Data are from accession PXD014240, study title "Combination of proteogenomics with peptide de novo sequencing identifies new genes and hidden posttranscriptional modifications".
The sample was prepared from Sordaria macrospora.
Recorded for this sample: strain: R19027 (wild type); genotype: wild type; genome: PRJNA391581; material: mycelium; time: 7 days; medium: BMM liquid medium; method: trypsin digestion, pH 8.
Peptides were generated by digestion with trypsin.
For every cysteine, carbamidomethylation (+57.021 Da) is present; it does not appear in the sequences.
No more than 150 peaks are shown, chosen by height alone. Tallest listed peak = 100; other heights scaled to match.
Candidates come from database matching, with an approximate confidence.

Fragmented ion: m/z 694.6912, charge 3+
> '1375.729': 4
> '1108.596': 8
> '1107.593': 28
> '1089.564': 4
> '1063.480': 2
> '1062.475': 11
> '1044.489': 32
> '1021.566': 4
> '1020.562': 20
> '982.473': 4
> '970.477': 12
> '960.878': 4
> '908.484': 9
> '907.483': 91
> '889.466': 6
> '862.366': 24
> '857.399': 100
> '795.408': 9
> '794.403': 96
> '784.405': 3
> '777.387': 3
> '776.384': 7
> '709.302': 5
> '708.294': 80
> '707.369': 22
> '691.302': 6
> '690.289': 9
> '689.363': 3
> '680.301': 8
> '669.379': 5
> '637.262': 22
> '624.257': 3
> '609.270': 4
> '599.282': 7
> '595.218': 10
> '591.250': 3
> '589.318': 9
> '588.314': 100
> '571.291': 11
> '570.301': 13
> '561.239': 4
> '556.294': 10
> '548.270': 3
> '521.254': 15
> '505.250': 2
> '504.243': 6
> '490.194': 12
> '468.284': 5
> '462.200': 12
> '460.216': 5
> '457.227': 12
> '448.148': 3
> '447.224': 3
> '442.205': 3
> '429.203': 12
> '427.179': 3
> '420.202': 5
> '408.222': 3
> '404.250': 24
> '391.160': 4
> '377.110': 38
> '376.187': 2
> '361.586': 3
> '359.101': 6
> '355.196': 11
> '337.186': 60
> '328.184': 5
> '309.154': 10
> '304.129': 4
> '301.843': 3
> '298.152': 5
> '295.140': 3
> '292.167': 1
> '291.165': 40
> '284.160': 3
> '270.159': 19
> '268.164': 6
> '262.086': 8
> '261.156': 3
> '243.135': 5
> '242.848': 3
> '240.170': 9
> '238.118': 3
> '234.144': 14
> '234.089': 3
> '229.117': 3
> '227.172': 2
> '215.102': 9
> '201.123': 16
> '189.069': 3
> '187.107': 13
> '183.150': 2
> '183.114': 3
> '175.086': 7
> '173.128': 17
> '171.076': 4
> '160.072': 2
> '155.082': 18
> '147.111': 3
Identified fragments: y1 at 147.111 | y2 at 234.144 | y3 at 291.165 | y4 at 404.250 | y6 at 707.369 | y7 at 794.403 | y8 at 907.483 | y9 at 1020.562 | y10 at 1107.593 | b2 at 262.086 | b3 at 377.110 | b4 at 490.194 | b5 at 637.262 | b6 at 708.294 | b8 at 862.366 | b10 at 1062.475 | y5-H2O at 588.314 | y6-H2O at 689.363 | y7-H2O at 776.384 | y8-H2O at 889.466 | b3-H2O at 359.101 | b6-H2O at 690.289 | b10-H2O at 1044.489 | a2 at 234.089 | a4 at 462.200 | a5 at 609.270 | a6 at 680.301 | internal-PG at 155.082 | internal-LS-CO at 173.128 | internal-LS-H2O at 183.114 | internal-LS at 201.123 | internal-IL at 227.172 | internal-DI at 229.117 | internal-PGL at 268.164 | internal-TW(+15.99) at 304.129 | internal-PGLS at 355.196 | internal-DIF at 376.187 | internal-STW(+15.99) at 391.160 | internal-DIFA at 447.224 | internal-W(+15.99)IGS at 460.216 | internal-LSTW(+15.99) at 504.243 | y3 isotope at 292.167 | internal-LSTW(+15.99) isotope at 505.250 | y5-H2O isotope at 589.318 | b6 isotope at 709.302 | y7-H2O isotope at 777.387 | y7 isotope at 795.408 | y8 isotope at 908.484 | y9 isotope at 1021.566 | b10 isotope at 1063.480 | y10 isotope at 1108.596
Best hit: CTDIFAPGLSILSTW(+15.99)IGSK
Certainty: favoured, 75%
Lower-ranked matches: -